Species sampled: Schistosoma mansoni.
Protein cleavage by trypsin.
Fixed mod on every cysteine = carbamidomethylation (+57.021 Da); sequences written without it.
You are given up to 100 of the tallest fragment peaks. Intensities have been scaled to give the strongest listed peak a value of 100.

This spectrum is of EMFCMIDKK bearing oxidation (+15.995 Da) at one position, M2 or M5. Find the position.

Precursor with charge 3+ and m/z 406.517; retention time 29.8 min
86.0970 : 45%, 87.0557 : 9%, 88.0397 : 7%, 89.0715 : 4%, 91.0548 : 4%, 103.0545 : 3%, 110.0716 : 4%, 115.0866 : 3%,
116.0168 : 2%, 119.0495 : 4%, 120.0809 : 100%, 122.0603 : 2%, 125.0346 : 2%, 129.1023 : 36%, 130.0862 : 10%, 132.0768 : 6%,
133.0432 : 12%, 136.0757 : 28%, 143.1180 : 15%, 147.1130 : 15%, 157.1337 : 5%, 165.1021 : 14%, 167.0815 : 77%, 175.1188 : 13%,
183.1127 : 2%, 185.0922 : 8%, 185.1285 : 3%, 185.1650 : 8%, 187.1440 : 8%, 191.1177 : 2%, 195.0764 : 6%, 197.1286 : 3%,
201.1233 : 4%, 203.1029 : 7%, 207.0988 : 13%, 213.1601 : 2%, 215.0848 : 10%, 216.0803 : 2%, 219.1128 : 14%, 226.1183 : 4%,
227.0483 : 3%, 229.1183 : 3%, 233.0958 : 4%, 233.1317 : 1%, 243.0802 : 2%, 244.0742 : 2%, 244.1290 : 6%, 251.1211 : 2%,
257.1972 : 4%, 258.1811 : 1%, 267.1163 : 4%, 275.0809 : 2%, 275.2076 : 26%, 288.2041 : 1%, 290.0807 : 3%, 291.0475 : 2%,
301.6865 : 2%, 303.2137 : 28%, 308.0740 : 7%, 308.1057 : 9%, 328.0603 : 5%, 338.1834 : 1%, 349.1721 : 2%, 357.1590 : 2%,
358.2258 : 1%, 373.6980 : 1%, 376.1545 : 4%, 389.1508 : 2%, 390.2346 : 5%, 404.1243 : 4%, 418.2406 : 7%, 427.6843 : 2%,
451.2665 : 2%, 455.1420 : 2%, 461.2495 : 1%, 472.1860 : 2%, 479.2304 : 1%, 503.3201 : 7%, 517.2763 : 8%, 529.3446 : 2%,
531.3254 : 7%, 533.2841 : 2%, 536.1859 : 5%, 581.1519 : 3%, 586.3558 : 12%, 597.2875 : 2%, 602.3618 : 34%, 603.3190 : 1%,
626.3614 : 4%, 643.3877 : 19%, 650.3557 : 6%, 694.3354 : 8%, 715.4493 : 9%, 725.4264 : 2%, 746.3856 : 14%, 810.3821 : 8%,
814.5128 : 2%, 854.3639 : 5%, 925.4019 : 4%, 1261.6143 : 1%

The site that agrees with y7^2 at 479.2304, y5 at 650.3557 and y6 at 810.3821 is M5 and not M2. The modification is assigned to M5: EMFCM(ox)IDKK.

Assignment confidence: 0.99
Fragment ions:
120.0809 imm F
86.0970 imm L/I
129.1023 y1-18
275.2076 y2
147.1130 y1
746.3856 y6-64
133.0432 imm C(cam)
586.3558 y5-64
130.0862 y1-17
810.3821 y6
88.0397 imm D
503.3201 y4
650.3557 y5
390.2346 y3
536.1859 internal-CM(ox)ID
376.1545 internal-M(ox)ID
233.0958 a2
257.1972 y2-18
243.0802 b2-18
455.1420 internal-FCM(ox)
479.2304 y7^2
258.1811 y2-17
Probable co-eluting peptide: NCEVIALDKR/3 at m/z 406.55, with y1 175.1188, b2 275.0809, y2 303.2137, b3 404.1243, y3 418.2406, y4 531.3254, y5 602.3618, y6 715.4493, y7 814.5128